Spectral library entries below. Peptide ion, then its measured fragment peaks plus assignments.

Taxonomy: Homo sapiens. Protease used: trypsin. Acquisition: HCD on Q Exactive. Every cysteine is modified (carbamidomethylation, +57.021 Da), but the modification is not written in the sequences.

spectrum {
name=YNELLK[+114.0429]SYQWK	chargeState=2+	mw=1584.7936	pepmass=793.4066
No.	mass/charge	RA	Annotation
1	101.072	9.0	immonium Q
2	102.056	11.4	immonium E
3	110.072	35.6
4	120.081	18.3
5	129.103	22.4	y1-H2O
6	130.087	16.0	y1-NH3
7	136.076	100.0	immonium Y
8	147.113	23.9	y1
9	157.134	6.8
10	159.092	9.1	immonium W
11	169.134	7.5
12	171.113	13.6
13	175.119	18.1
14	187.071	11.5
15	191.119	7.5
16	197.129	13.8
17	199.108	11.9
18	201.123	16.6
19	212.103	6.4
20	215.139	10.0	internal-EL-CO
21	218.279	33.1
22	223.108	7.3
23	226.083	6.5	internal-NE-H2O
24	229.119	13.0
25	233.093	18.0
26	237.135	7.2
27	243.134	8.4	internal-EL
28	244.093	24.6	internal-NE
29	246.157	8.4
30	250.119	6.5	a2
31	261.088	18.9	b2-NH3
32	274.105	14.2
33	278.114	63.1	b2
34	289.162	7.2
35	298.177	31.8
36	302.397	6.4
37	316.166	7.2	y2-NH3
38	333.194	30.3	y2
39	357.178	18.3	internal-NEL
40	379.162	10.1	a3
41	390.131	14.4	b3-NH3
42	407.158	49.3	b3
43	413.483	6.6
44	414.214	9.3
45	444.225	10.5	y3-NH3
46	461.252	7.9	y3
47	462.232	6.4
48	475.219	9.9
49	520.243	9.6	b4
50	557.222	6.6
51	609.300	9.4
52	624.316	15.2	y4
53	711.348	44.9	y5
54	727.344	8.6
55	729.356	8.8
56	795.366	14.3
57	855.403	13.2
58	897.555	7.5
59	953.485	29.2	y6
60	956.451	23.0
61	1066.571	17.9	y7
62	1069.531	12.4
63	1087.462	8.1
64	1179.652	7.6	y8
}
Match probability: 99%

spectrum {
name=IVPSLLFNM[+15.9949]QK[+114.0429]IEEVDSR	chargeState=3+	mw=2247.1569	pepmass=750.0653
No.	mass/charge	RA	Annotation
1	101.072	15.0	immonium Q
2	102.056	6.0	immonium E
3	110.072	15.5
4	120.081	18.1	immonium F
5	129.103	8.0
6	130.087	4.6
7	131.118	4.1
8	136.076	25.3
9	143.118	6.9
10	147.113	4.5
11	157.098	7.5
12	157.134	5.9
13	167.082	6.4
14	173.129	5.3
15	175.119	17.9	y1
16	183.113	4.3
17	185.092	12.5
18	185.165	35.2	a2
19	187.145	100.0
20	189.160	4.9
21	195.088	8.1
22	199.181	4.4
23	200.140	4.0
24	201.124	7.4
25	213.160	12.7	b2
26	215.139	20.3
27	221.129	4.0
28	230.114	4.8	y4-NH3(2+)
29	242.151	5.4
30	244.093	4.6
31	262.151	38.7	y2
32	278.114	5.9
33	280.166	12.9	internal-PSL-H2O
34	288.204	8.9
35	298.177	16.4	internal-PSL
36	343.197	4.3
37	377.179	8.5	y3
38	383.266	4.2
39	387.272	7.7
40	411.262	7.8	internal-PSLL
41	446.298	4.9
42	476.248	6.2	y4
43	480.173	3.8
44	500.357	8.5
45	516.220	3.8
46	605.291	8.7	y5
47	615.292	4.0
48	637.418	7.1
49	638.420	7.2
50	710.908	4.0
51	711.408	5.6
52	711.906	6.9
53	734.334	18.8	y6
54	735.327	4.8
55	735.402	3.9
56	847.418	14.8	y7
57	858.373	3.8
58	893.459	7.1
59	938.582	4.8
60	939.586	6.1
61	1017.044	4.8
62	1068.626	4.8
63	1069.632	5.3
64	1089.560	4.7	y8
}
Match probability: 90%